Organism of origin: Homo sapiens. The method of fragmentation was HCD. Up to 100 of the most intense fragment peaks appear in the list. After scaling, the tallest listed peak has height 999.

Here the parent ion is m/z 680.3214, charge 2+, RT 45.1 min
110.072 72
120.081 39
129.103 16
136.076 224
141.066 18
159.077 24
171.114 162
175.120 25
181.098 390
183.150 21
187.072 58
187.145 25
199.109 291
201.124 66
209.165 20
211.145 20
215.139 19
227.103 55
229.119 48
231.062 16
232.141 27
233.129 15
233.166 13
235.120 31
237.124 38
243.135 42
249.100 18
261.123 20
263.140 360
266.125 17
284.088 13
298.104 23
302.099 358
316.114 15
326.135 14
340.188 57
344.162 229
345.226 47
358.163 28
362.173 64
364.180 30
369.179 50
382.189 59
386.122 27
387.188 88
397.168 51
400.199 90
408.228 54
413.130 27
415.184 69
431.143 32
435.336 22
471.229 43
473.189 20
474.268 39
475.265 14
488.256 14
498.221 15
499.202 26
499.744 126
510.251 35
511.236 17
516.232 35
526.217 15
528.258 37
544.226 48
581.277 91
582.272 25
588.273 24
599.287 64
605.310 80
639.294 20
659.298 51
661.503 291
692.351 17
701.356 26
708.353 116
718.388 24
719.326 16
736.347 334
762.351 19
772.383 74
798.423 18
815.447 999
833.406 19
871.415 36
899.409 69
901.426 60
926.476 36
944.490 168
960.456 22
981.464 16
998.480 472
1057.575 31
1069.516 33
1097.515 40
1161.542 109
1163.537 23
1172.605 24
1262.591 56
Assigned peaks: [(263.140, "y2"), (400.199, "y3"), (528.258, "y4"), (659.298, "y5"), (772.383, "y6"), (901.426, "y7"), (998.480, "y8"), (499.744, "y8^2"), (1161.542, "y9"), (581.277, "y9^2"), (1262.591, "y10"), (199.109, "b2"), (362.173, "b3"), (588.273, "b5"), (701.356, "b6"), (960.456, "b8"), (1097.515, "b9"), (382.189, "y3-18"), (510.251, "y4-18"), (511.236, "y4-17"), (181.098, "b2-18"), (344.162, "b3-18"), (171.114, "a2"), (1069.516, "a9"), (215.139, "internal EL-28"), (227.103, "internal PE"), (233.129, "internal YP-28"), (235.120, "internal HP"), (243.135, "internal EL"), (261.123, "internal YP"), (266.125, "internal QH"), (340.188, "internal PEL"), (397.168, "internal MQH"), (471.229, "internal PELM"), (599.287, "internal PELMQ"), (736.347, "internal PELMQH"), (110.072, "imm. H"), (120.081, "imm. F"), (136.076, "imm. Y")]
Proposed peptide: PTYPELMQHPF - 99%
Precursor error: -3.4 ppm
Protein match: Dual specificity mitogen-activated protein kinase kinase 6 (MAP2K6, P52564)
Precursor neutral mass: 1358.628 Da
Another precursor seems to contribute: ADDLEPIMELGR, 2+, precursor 679.83. Ions: y1 175.120, b2 187.072, y2 232.141, b3 302.099, y3 345.226, b4 415.184, y4 474.268, b5 544.226, y5 605.310, y7 815.447, y8 944.490, y9 1057.575, y10 1172.605